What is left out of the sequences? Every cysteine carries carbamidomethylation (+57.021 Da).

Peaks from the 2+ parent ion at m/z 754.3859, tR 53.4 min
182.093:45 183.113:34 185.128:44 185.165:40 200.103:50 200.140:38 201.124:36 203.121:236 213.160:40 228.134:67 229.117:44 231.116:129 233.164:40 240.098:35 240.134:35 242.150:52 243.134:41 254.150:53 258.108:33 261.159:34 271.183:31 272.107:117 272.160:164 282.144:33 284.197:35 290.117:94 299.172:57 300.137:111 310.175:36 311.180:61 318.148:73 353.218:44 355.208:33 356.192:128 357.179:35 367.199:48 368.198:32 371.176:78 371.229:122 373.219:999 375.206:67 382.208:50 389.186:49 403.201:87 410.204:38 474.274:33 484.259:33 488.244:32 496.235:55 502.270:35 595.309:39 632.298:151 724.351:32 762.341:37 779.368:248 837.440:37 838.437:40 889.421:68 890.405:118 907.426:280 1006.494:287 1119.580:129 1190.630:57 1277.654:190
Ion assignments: y(3) 373.219; y(4) 488.244; y(6) 632.298; y(7) 779.368; y(8) 907.426; y(9) 1006.494; y(10) 1119.580; y(12) 1277.654; b(2) 231.116; b(3) 318.148; b(4) 389.186; b(5) 502.270; y(3)-H2O 355.208; y(3)-NH3 356.192; y(7)-NH3 762.341; y(8)-H2O 889.421; y(8)-NH3 890.405; b(3)-H2O 300.137; b(4)-H2O 371.176; b(5)-H2O 484.259; a(2) 203.121; a(5) 474.274; internal AL 185.128; internal LV-CO 185.165; internal VQ-CO 200.140; internal LV 213.160; internal VQ 228.134; internal SAL-H2O 254.150; internal MSA-H2O 272.107; internal SAL 272.160; internal ALV 284.197; internal MSA 290.117; internal SALV 371.229; internal MSAL 403.201
Best candidate: VMSALVQFGSDPTR
Est. probability: 99%
Competing matches: none close
Molecular formula: C65H106N18O21S
Calculated mass: 1506.7501 Da
Precursor mass error: +4.8 ppm
Share of listed intensity explained: 78%
Bonds covered: 9 of 13
Protein's organism: Leishmania mexicana
Precursor neutral mass: 1506.757 Da

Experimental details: Sample: Leishmania mexicana MHOM/GT/2001/U1103. Conditions of this sample: strain: MHOM/GT/2001/U1103 Cas9 T7; material: flagellar skeletons (axonemes) of promastigotes; genotype: parental (Cas9 T7); extract: detergent- and salt-insoluble flagellar skeleton fraction. The digesting enzyme was trypsin. Mass spectrometer: Q Exactive. Fragmentation method: HCD.